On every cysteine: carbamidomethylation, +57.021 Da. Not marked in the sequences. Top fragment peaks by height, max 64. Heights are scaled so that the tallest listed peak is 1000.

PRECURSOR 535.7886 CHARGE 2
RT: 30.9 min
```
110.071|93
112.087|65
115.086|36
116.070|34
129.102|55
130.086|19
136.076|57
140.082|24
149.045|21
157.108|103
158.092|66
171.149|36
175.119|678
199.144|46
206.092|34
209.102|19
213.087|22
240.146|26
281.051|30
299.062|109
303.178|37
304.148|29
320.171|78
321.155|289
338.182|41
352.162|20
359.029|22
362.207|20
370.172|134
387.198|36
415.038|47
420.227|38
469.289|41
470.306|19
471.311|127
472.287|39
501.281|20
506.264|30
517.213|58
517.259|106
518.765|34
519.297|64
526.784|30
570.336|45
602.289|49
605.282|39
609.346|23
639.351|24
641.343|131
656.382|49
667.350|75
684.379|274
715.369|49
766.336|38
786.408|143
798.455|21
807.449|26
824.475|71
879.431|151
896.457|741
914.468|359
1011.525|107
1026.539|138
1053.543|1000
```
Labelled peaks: 175.119: y1 +R; 387.198: y3 +PD; 602.289: y5 +TN; 715.369: y6 +I; 786.408: y7 +A; 914.468: y8 +Q; 469.289: b4; 570.336: b5 +T; 684.379: b6 +N; 896.457: b8 +PD; 157.108: y1-H2O; 158.092: y1-NH3; 370.172: y3-NH3; 667.350: b6-NH3; 879.431: b8-NH3; 656.382: a6; 526.784: precursor-H2O^2+; 213.087: internal-PD; 112.087: immonium R-NH3
Candidates:
  RQAITNPDR 0.99
Formula: C43H75N17O15
Theoretical neutral mass: 1069.5629 Da
Error: -0.2 ppm
Matched intensity: 48%
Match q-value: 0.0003
Precursor neutral mass: 1069.563 Da

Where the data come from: Digested with trypsin. Measured on Orbitrap Exploris 480.